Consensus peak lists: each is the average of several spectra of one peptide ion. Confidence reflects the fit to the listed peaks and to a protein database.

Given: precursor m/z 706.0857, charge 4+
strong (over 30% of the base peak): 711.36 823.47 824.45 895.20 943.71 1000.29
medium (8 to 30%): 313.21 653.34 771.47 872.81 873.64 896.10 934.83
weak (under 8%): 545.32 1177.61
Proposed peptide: LPGHNGSVNETAFHPTEPIIGSC(cam)GSDK
Est. probability: 60%
Peak identities:
895.20  b17^2+
823.47  y8
1000.29  b19^2+
943.71  b18^2+
824.45  y8 M+1
653.34  y6
934.83  b18-H2O^2+
1177.61  b12

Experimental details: The biological material was derived from Zea mays. Acquired with HCD fragmentation. MS2 resolution: low (0.5 m/z tolerance).